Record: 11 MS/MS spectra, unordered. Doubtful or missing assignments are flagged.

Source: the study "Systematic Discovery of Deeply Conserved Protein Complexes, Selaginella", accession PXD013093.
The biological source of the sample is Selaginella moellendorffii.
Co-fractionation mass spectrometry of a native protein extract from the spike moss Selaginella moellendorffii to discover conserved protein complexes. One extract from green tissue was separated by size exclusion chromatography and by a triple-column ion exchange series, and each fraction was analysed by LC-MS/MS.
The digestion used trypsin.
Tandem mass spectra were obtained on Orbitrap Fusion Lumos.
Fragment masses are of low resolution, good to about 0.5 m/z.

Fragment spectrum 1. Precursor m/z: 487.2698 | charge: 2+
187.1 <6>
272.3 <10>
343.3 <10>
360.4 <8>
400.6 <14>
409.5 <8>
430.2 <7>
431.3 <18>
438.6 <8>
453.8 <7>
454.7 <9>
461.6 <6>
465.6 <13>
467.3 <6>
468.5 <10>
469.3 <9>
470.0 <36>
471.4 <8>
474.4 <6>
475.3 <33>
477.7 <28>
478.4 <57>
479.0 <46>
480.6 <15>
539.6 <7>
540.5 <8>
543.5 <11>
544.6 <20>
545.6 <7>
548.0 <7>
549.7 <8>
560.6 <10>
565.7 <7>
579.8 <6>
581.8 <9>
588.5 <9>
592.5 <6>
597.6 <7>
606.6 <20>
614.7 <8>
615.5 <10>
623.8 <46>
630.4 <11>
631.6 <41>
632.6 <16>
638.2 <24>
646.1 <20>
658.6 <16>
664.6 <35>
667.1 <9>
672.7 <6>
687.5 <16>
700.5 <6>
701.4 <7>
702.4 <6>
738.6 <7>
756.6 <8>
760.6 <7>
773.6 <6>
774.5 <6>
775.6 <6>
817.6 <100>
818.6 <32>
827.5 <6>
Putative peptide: GVGESIAAAAK [0.99]
Molecular formula: C41H72N12O15; Theoretical neutral mass: 972.5240 Da; Precursor mass error: +1.1 ppm; Explained intensity: 37%; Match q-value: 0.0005
Explained peaks:
187.1 <6> none
272.3 <10> y3-NH3+
343.3 <10> b4+
360.4 <8> y4+
400.6 <14> none
409.5 <8> y9++
430.2 <7> none
431.3 <18> y5+
438.6 <8> none
453.8 <7> none
454.7 <9> none
461.6 <6> none
465.6 <13> none
467.3 <6> none
468.5 <10> none
469.3 <9> none
470.0 <36> none
471.4 <8> none
474.4 <6> none
475.3 <33> none
477.7 <28> none
478.4 <57> precursor-H2O++
479.0 <46> none
480.6 <15> none
539.6 <7> none
540.5 <8> none
543.5 <11> b6+
544.6 <20> y6+
545.6 <7> y6+ iso1
548.0 <7> none
549.7 <8> none
560.6 <10> none
565.7 <7> none
579.8 <6> none
581.8 <9> none
588.5 <9> none
592.5 <6> none
597.6 <7> none
606.6 <20> none
614.7 <8> none
615.5 <10> none
623.8 <46> none
630.4 <11> none
631.6 <41> y7+
632.6 <16> y7+ iso1
638.2 <24> none
646.1 <20> none
658.6 <16> none
664.6 <35> none
667.1 <9> none
672.7 <6> none
687.5 <16> none
700.5 <6> none
701.4 <7> none
702.4 <6> none
738.6 <7> b9-H2O+
756.6 <8> b9+
760.6 <7> y8+
773.6 <6> none
774.5 <6> none
775.6 <6> none
817.6 <100> y9+
818.6 <32> y9+ iso1
827.5 <6> b10+

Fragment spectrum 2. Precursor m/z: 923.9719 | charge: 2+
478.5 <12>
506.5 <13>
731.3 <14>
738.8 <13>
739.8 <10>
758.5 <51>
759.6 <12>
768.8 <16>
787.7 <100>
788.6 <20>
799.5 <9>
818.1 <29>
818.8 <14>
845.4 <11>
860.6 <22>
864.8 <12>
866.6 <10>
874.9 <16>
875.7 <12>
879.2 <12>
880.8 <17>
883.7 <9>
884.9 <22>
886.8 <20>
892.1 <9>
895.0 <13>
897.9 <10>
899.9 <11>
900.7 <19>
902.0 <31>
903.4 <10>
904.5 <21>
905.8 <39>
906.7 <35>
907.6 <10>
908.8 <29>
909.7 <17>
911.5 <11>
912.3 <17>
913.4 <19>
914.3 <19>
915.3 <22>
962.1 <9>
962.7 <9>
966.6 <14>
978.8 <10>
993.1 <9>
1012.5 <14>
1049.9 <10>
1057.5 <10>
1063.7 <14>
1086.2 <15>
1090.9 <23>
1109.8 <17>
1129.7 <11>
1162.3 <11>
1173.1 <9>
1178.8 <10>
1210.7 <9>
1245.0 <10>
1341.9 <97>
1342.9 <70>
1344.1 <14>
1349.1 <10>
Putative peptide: VLVGHPDYEVTAGSAGFK [0.99]
Molecular formula: C84H127N21O26; Theoretical neutral mass: 1845.9261 Da; Precursor mass error: +1.7 ppm; Explained intensity: 19%; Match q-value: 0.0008
Explained peaks:
478.5 <12> none
506.5 <13> none
731.3 <14> none
738.8 <13> none
739.8 <10> none
758.5 <51> none
759.6 <12> none
768.8 <16> none
787.7 <100> none
788.6 <20> none
799.5 <9> none
818.1 <29> y16++
818.8 <14> none
845.4 <11> none
860.6 <22> none
864.8 <12> none
866.6 <10> none
874.9 <16> none
875.7 <12> none
879.2 <12> none
880.8 <17> none
883.7 <9> none
884.9 <22> none
886.8 <20> none
892.1 <9> none
895.0 <13> none
897.9 <10> none
899.9 <11> none
900.7 <19> none
902.0 <31> none
903.4 <10> none
904.5 <21> none
905.8 <39> none
906.7 <35> none
907.6 <10> none
908.8 <29> none
909.7 <17> none
911.5 <11> none
912.3 <17> none
913.4 <19> none
914.3 <19> none
915.3 <22> none
962.1 <9> none
962.7 <9> none
966.6 <14> y10+
978.8 <10> none
993.1 <9> none
1012.5 <14> none
1049.9 <10> none
1057.5 <10> none
1063.7 <14> none
1086.2 <15> none
1090.9 <23> none
1109.8 <17> none
1129.7 <11> y11+
1162.3 <11> none
1173.1 <9> none
1178.8 <10> none
1210.7 <9> b11+
1245.0 <10> none
1341.9 <97> y13+
1342.9 <70> y13+ iso1
1344.1 <14> none
1349.1 <10> none

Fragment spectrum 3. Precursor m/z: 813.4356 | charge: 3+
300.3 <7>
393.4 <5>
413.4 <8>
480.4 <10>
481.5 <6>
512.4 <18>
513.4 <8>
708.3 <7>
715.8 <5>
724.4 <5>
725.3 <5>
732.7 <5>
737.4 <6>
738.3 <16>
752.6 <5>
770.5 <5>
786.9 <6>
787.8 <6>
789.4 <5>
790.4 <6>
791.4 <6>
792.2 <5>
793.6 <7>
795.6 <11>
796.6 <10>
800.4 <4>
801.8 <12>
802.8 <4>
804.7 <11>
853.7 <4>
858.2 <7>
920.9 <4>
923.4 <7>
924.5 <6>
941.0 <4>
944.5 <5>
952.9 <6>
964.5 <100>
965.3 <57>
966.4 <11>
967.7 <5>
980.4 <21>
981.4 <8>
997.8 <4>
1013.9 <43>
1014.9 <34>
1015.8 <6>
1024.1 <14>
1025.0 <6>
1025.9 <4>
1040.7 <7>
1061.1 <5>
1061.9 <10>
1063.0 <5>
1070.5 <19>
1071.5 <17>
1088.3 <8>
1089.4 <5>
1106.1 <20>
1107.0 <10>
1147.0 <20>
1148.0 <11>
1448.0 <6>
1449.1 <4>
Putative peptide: DLALVPANSTLVYEVEMISFVK [0.90]
Molecular formula: C112H180N24O34S; Theoretical neutral mass: 2437.2814 Da; Precursor mass error: +1.4 ppm; Explained intensity: 43%; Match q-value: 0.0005
Explained peaks:
300.3 <7> b3+
393.4 <5> y3+
413.4 <8> b4+
480.4 <10> y4+
481.5 <6> none
512.4 <18> b5+
513.4 <8> b5+ iso1
708.3 <7> none
715.8 <5> none
724.4 <5> y6+
725.3 <5> none
732.7 <5> none
737.4 <6> none
738.3 <16> none
752.6 <5> none
770.5 <5> none
786.9 <6> none
787.8 <6> none
789.4 <5> none
790.4 <6> none
791.4 <6> none
792.2 <5> none
793.6 <7> b15++
795.6 <11> none
796.6 <10> none
800.4 <4> none
801.8 <12> none
802.8 <4> none
804.7 <11> none
853.7 <4> none
858.2 <7> b16++
920.9 <4> none
923.4 <7> none
924.5 <6> none
941.0 <4> none
944.5 <5> none
952.9 <6> none
964.5 <100> y17++
965.3 <57> none
966.4 <11> none
967.7 <5> none
980.4 <21> b18++
981.4 <8> none
997.8 <4> none
1013.9 <43> y18++
1014.9 <34> none
1015.8 <6> none
1024.1 <14> none
1025.0 <6> none
1025.9 <4> none
1040.7 <7> none
1061.1 <5> none
1061.9 <10> none
1063.0 <5> none
1070.5 <19> y19++
1071.5 <17> none
1088.3 <8> b20-H2O++
1089.4 <5> none
1106.1 <20> y20++
1107.0 <10> none
1147.0 <20> b21++
1148.0 <11> none
1448.0 <6> none
1449.1 <4> none

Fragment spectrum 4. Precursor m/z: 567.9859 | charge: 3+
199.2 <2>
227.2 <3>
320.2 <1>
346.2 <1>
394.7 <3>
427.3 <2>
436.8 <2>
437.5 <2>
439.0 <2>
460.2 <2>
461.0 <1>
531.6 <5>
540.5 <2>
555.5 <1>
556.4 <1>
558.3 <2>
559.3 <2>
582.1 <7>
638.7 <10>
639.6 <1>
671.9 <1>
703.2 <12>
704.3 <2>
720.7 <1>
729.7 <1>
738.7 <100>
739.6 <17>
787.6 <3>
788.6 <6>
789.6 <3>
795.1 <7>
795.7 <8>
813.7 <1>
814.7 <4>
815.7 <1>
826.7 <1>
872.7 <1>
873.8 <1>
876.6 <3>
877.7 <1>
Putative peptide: ILAEITGKPFEQVEK [0.99]
Molecular formula: C78H128N18O24; Theoretical neutral mass: 1700.9349 Da; Precursor mass error: +0.6 ppm; Explained intensity: 67%; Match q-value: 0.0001
Explained peaks:
199.2 <2> a2+
227.2 <3> b2+
320.2 <1> none
346.2 <1> none
394.7 <3> none
427.3 <2> none
436.8 <2> none
437.5 <2> none
439.0 <2> y7++
460.2 <2> none
461.0 <1> none
531.6 <5> y9++
540.5 <2> none
555.5 <1> none
556.4 <1> none
558.3 <2> none
559.3 <2> none
582.1 <7> y10++
638.7 <10> y11++
639.6 <1> none
671.9 <1> none
703.2 <12> y12++
704.3 <2> none
720.7 <1> none
729.7 <1> none
738.7 <100> y13++
739.6 <17> none
787.6 <3> none
788.6 <6> none
789.6 <3> none
795.1 <7> y14++
795.7 <8> none
813.7 <1> none
814.7 <4> none
815.7 <1> none
826.7 <1> none
872.7 <1> none
873.8 <1> none
876.6 <3> y7+
877.7 <1> y7+ iso1

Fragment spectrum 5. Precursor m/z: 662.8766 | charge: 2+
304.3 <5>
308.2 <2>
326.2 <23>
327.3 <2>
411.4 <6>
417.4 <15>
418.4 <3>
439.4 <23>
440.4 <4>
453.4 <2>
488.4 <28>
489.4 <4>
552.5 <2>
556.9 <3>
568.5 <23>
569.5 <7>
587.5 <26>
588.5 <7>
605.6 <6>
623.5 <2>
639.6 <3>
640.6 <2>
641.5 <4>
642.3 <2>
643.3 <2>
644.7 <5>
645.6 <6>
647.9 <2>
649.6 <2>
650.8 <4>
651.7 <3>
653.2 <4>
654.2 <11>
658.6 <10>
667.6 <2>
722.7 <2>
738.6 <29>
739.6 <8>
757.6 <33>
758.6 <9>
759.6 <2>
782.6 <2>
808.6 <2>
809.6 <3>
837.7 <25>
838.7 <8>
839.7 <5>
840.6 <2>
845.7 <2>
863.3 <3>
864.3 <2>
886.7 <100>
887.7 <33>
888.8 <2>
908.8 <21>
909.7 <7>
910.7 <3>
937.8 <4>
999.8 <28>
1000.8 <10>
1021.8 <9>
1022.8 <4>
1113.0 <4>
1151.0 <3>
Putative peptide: DPLIEVAVALER [0.99]
Molecular formula: C59H101N15O19; Theoretical neutral mass: 1323.7398 Da; Precursor mass error: -0.9 ppm; Explained intensity: 85%; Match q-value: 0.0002
Explained peaks:
304.3 <5> y2+
308.2 <2> none
326.2 <23> b3+
327.3 <2> none
411.4 <6> a4+
417.4 <15> y3+
418.4 <3> y3+ iso1
439.4 <23> b4+
440.4 <4> b4+ iso1
453.4 <2> none
488.4 <28> y4+
489.4 <4> y4+ iso1
552.5 <2> none
556.9 <3> none
568.5 <23> b5+
569.5 <7> none
587.5 <26> y5+
588.5 <7> y5+ iso1
605.6 <6> y11++
623.5 <2> none
639.6 <3> a6+
640.6 <2> none
641.5 <4> y6-NH3+
642.3 <2> none
643.3 <2> none
644.7 <5> none
645.6 <6> none
647.9 <2> none
649.6 <2> b6-H2O+
650.8 <4> none
651.7 <3> none
653.2 <4> none
654.2 <11> precursor-H2O++
658.6 <10> y6+
667.6 <2> b6+
722.7 <2> none
738.6 <29> b7+
739.6 <8> none
757.6 <33> y7+
758.6 <9> y7+ iso1
759.6 <2> none
782.6 <2> none
808.6 <2> none
809.6 <3> a8+
837.7 <25> b8+
838.7 <8> b8+ iso1
839.7 <5> none
840.6 <2> none
845.7 <2> none
863.3 <3> none
864.3 <2> none
886.7 <100> y8+
887.7 <33> y8+ iso1
888.8 <2> none
908.8 <21> b9+
909.7 <7> b9+ iso1
910.7 <3> none
937.8 <4> none
999.8 <28> y9+
1000.8 <10> y9+ iso1
1021.8 <9> b10+
1022.8 <4> b10+ iso1
1113.0 <4> none
1151.0 <3> none

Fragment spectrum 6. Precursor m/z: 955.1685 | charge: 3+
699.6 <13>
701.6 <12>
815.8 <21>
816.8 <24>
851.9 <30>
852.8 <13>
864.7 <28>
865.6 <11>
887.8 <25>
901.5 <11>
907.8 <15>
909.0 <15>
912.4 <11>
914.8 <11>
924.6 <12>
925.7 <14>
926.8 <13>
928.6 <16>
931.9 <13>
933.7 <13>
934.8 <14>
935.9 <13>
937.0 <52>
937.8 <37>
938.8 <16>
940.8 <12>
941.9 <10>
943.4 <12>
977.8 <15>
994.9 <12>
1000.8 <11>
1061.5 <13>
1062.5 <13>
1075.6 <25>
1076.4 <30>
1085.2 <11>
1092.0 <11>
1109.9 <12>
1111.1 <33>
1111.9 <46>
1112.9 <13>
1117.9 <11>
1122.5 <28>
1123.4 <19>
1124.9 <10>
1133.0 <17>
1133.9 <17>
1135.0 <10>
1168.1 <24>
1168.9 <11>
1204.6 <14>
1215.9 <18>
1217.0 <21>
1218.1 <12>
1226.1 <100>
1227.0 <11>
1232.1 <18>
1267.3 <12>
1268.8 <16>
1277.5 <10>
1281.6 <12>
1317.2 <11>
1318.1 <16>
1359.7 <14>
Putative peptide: AENVPPANAIFDESGNFLLYATLLGVK [0.60]
Explained peaks:
699.6 <13> none
701.6 <12> y7+
815.8 <21> none
816.8 <24> none
851.9 <30> none
852.8 <13> none
864.7 <28> none
865.6 <11> none
887.8 <25> none
901.5 <11> none
907.8 <15> none
909.0 <15> none
912.4 <11> none
914.8 <11> none
924.6 <12> none
925.7 <14> none
926.8 <13> none
928.6 <16> none
931.9 <13> none
933.7 <13> none
934.8 <14> none
935.9 <13> none
937.0 <52> none
937.8 <37> none
938.8 <16> none
940.8 <12> none
941.9 <10> none
943.4 <12> none
977.8 <15> none
994.9 <12> none
1000.8 <11> y18++ or b19++
1061.5 <13> none
1062.5 <13> none
1075.6 <25> none
1076.4 <30> none
1085.2 <11> none
1092.0 <11> none
1109.9 <12> none
1111.1 <33> none
1111.9 <46> none
1112.9 <13> none
1117.9 <11> none
1122.5 <28> none
1123.4 <19> none
1124.9 <10> none
1133.0 <17> none
1133.9 <17> none
1135.0 <10> none
1168.1 <24> b22++ or y22-H2O++
1168.9 <11> none
1204.6 <14> none
1215.9 <18> none
1217.0 <21> none
1218.1 <12> none
1226.1 <100> y23++
1227.0 <11> none
1232.1 <18> none
1267.3 <12> none
1268.8 <16> none
1277.5 <10> none
1281.6 <12> none
1317.2 <11> none
1318.1 <16> none
1359.7 <14> none

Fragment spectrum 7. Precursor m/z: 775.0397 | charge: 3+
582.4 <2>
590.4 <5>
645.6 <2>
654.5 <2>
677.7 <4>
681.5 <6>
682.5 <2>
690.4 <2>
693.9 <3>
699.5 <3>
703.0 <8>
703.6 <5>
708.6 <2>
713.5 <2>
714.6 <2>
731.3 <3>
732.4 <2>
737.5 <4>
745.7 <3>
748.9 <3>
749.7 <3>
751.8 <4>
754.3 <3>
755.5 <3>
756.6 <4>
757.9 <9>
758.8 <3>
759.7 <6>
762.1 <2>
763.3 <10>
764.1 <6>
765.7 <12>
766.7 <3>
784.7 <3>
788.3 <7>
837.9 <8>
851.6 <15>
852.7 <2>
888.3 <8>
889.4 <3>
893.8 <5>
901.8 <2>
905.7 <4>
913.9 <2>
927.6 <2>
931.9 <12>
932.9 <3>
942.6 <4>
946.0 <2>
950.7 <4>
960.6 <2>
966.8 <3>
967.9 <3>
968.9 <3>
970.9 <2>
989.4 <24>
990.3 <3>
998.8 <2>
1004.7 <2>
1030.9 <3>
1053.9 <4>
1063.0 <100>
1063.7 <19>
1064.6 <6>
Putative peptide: AQFDSTVGIHPTAAEEFVTM[Oxidation]R [0.98]
Molecular formula: C101H155N27O34S; Theoretical neutral mass: 2322.0950 Da; Precursor mass error: +1.0 ppm; Explained intensity: 41%; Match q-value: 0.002
Explained peaks:
582.4 <2> none
590.4 <5> none
645.6 <2> none
654.5 <2> none
677.7 <4> none
681.5 <6> none
682.5 <2> none
690.4 <2> none
693.9 <3> none
699.5 <3> none
703.0 <8> y12++
703.6 <5> none
708.6 <2> none
713.5 <2> none
714.6 <2> none
731.3 <3> none
732.4 <2> none
737.5 <4> none
745.7 <3> none
748.9 <3> none
749.7 <3> none
751.8 <4> none
754.3 <3> none
755.5 <3> none
756.6 <4> none
757.9 <9> none
758.8 <3> none
759.7 <6> none
762.1 <2> none
763.3 <10> b15++
764.1 <6> none
765.7 <12> none
766.7 <3> none
784.7 <3> none
788.3 <7> none
837.9 <8> none
851.6 <15> none
852.7 <2> none
888.3 <8> y16++
889.4 <3> none
893.8 <5> none
901.8 <2> none
905.7 <4> none
913.9 <2> none
927.6 <2> none
931.9 <12> y17++
932.9 <3> none
942.6 <4> none
946.0 <2> none
950.7 <4> none
960.6 <2> none
966.8 <3> none
967.9 <3> none
968.9 <3> none
970.9 <2> none
989.4 <24> y18++
990.3 <3> none
998.8 <2> none
1004.7 <2> none
1030.9 <3> none
1053.9 <4> none
1063.0 <100> y19++
1063.7 <19> none
1064.6 <6> none

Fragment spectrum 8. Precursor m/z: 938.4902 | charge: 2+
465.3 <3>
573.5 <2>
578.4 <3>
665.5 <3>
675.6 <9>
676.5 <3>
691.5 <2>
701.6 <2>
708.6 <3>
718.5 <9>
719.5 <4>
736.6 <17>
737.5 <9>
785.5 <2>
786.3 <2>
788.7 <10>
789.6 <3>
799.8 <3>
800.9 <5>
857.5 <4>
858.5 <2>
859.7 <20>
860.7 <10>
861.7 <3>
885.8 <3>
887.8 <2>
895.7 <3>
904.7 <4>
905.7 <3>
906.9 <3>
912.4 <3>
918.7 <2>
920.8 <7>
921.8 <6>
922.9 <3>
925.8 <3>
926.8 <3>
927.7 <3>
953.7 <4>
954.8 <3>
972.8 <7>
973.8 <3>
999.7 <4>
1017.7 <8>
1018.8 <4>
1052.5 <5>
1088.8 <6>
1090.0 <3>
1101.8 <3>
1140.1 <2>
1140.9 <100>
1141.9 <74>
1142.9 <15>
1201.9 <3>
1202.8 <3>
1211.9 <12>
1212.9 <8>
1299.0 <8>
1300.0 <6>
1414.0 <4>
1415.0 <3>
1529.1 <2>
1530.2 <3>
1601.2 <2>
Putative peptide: LYADDSAPALAINATIEK [0.99]
Molecular formula: C83H134N20O29; Theoretical neutral mass: 1874.9626 Da; Precursor mass error: +1.8 ppm; Explained intensity: 74%; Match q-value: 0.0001
Explained peaks:
465.3 <3> none
573.5 <2> none
578.4 <3> b5+
665.5 <3> b6+
675.6 <9> y6+
676.5 <3> y6+ iso1
691.5 <2> none
701.6 <2> none
708.6 <3> a7+
718.5 <9> b7-H2O+
719.5 <4> none
736.6 <17> b7+
737.5 <9> b7+ iso1
785.5 <2> none
786.3 <2> none
788.7 <10> y7+
789.6 <3> y7+ iso1
799.8 <3> none
800.9 <5> none
857.5 <4> none
858.5 <2> none
859.7 <20> y8+
860.7 <10> y8+ iso1
861.7 <3> none
885.8 <3> none
887.8 <2> none
895.7 <3> none
904.7 <4> b9+
905.7 <3> none
906.9 <3> none
912.4 <3> none
918.7 <2> none
920.8 <7> none
921.8 <6> none
922.9 <3> none
925.8 <3> none
926.8 <3> none
927.7 <3> none
953.7 <4> none
954.8 <3> none
972.8 <7> y9+
973.8 <3> y9+ iso1
999.7 <4> b10-H2O+
1017.7 <8> b10+
1018.8 <4> b10+ iso1
1052.5 <5> none
1088.8 <6> b11+
1090.0 <3> none
1101.8 <3> none
1140.1 <2> none
1140.9 <100> y11+
1141.9 <74> y11+ iso1
1142.9 <15> none
1201.9 <3> b12+
1202.8 <3> none
1211.9 <12> y12+
1212.9 <8> y12+ iso1
1299.0 <8> y13+
1300.0 <6> y13+ iso1
1414.0 <4> y14+
1415.0 <3> y14+ iso1
1529.1 <2> y15+
1530.2 <3> none
1601.2 <2> none

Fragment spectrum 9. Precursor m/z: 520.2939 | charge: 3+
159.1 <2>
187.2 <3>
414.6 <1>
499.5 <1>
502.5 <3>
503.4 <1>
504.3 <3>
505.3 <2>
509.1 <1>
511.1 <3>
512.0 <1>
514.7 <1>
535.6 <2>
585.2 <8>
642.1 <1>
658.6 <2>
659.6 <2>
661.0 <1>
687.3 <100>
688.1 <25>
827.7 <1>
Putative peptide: SVGFVEIPLLYHGK [0.90]
Molecular formula: C75H115N17O19; Theoretical neutral mass: 1557.8555 Da; Precursor mass error: +2.8 ppm; Explained intensity: 70%; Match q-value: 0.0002
Explained peaks:
159.1 <2> a2+
187.2 <3> none
414.6 <1> none
499.5 <1> none
502.5 <3> none
503.4 <1> none
504.3 <3> y4+
505.3 <2> none
509.1 <1> none
511.1 <3> none
512.0 <1> none
514.7 <1> none
535.6 <2> none
585.2 <8> y10++
642.1 <1> none
658.6 <2> y11++
659.6 <2> none
661.0 <1> none
687.3 <100> y12++
688.1 <25> none
827.7 <1> none

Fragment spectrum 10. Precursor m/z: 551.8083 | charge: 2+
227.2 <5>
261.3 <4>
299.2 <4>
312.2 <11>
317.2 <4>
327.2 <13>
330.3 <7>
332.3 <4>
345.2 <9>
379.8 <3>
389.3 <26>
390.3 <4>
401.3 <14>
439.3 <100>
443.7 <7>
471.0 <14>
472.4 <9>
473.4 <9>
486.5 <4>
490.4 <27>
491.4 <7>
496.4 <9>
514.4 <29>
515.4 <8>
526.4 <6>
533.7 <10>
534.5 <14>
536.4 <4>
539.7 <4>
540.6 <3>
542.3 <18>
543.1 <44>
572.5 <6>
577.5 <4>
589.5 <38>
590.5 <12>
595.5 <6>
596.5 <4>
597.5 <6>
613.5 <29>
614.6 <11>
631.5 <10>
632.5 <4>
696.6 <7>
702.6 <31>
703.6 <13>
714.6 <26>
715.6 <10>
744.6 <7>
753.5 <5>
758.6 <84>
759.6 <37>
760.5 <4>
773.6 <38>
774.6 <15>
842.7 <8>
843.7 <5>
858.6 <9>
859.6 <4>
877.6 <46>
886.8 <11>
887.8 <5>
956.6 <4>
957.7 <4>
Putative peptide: DTIALVTGANK [0.99]
Molecular formula: C47H83N13O17; Theoretical neutral mass: 1101.6030 Da; Precursor mass error: -0.9 ppm; Explained intensity: 52%; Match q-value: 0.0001
Explained peaks:
227.2 <5> none
261.3 <4> y2+
299.2 <4> none
312.2 <11> b3-H2O+
317.2 <4> none
327.2 <13> none
330.3 <7> b3+
332.3 <4> y3+
345.2 <9> none
379.8 <3> none
389.3 <26> y4+
390.3 <4> y4+ iso1
401.3 <14> b4+
439.3 <100> none
443.7 <7> none
471.0 <14> none
472.4 <9> y5-H2O+
473.4 <9> none
486.5 <4> none
490.4 <27> y5+
491.4 <7> y5+ iso1
496.4 <9> b5-H2O+
514.4 <29> b5+
515.4 <8> b5+ iso1
526.4 <6> none
533.7 <10> none
534.5 <14> none
536.4 <4> none
539.7 <4> none
540.6 <3> none
542.3 <18> none
543.1 <44> precursor-H2O++
572.5 <6> y6-NH3+
577.5 <4> none
589.5 <38> y6+
590.5 <12> y6+ iso1
595.5 <6> b6-H2O+
596.5 <4> none
597.5 <6> none
613.5 <29> b6+
614.6 <11> b6+ iso1
631.5 <10> none
632.5 <4> none
696.6 <7> b7-H2O+
702.6 <31> y7+
703.6 <13> y7+ iso1
714.6 <26> b7+
715.6 <10> b7+ iso1
744.6 <7> none
753.5 <5> b8-H2O+
758.6 <84> none
759.6 <37> none
760.5 <4> none
773.6 <38> y8+
774.6 <15> y8+ iso1
842.7 <8> b9+
843.7 <5> b9+ iso1
858.6 <9> none
859.6 <4> none
877.6 <46> none
886.8 <11> y9+
887.8 <5> y9+ iso1
956.6 <4> b10+
957.7 <4> none

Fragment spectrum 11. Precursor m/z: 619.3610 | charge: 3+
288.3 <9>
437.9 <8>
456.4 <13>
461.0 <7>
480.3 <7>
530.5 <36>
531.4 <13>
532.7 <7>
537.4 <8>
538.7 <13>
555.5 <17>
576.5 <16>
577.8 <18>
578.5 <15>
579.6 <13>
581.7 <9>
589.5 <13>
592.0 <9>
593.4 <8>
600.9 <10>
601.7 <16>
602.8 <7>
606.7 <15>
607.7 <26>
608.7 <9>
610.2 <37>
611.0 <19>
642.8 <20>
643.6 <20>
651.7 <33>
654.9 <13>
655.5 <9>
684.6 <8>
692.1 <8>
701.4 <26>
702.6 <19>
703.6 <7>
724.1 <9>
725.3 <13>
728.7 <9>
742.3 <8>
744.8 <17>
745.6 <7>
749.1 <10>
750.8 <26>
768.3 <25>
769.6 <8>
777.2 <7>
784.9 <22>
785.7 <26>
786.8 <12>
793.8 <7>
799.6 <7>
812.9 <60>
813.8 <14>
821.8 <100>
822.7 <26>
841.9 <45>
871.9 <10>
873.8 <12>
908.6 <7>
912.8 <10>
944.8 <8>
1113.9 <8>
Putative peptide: TIAAVVFPIAETLNQIR [0.99]
Molecular formula: C85H142N22O24; Theoretical neutral mass: 1855.0567 Da; Precursor mass error: +2.4 ppm; Explained intensity: 40%; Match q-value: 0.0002
Explained peaks:
288.3 <9> y2+
437.9 <8> none
456.4 <13> b5+
461.0 <7> none
480.3 <7> none
530.5 <36> y4+
531.4 <13> y4+ iso1
532.7 <7> none
537.4 <8> b6-H2O+
538.7 <13> none
555.5 <17> b6+
576.5 <16> none
577.8 <18> none
578.5 <15> none
579.6 <13> none
581.7 <9> none
589.5 <13> none
592.0 <9> none
593.4 <8> none
600.9 <10> none
601.7 <16> none
602.8 <7> none
606.7 <15> none
607.7 <26> b12++
608.7 <9> none
610.2 <37> none
611.0 <19> none
642.8 <20> none
643.6 <20> y5+
651.7 <33> y11++
654.9 <13> none
655.5 <9> none
684.6 <8> b7-H2O+
692.1 <8> none
701.4 <26> y12++
702.6 <19> none
703.6 <7> none
724.1 <9> none
725.3 <13> none
728.7 <9> none
742.3 <8> none
744.8 <17> none
745.6 <7> none
749.1 <10> none
750.8 <26> y13++
768.3 <25> none
769.6 <8> none
777.2 <7> y14-H2O++
784.9 <22> none
785.7 <26> none
786.8 <12> none
793.8 <7> none
799.6 <7> b8+
812.9 <60> none
813.8 <14> none
821.8 <100> y15++
822.7 <26> none
841.9 <45> b16++
871.9 <10> none
873.8 <12> y7+
908.6 <7> none
912.8 <10> b9+
944.8 <8> y8+
1113.9 <8> none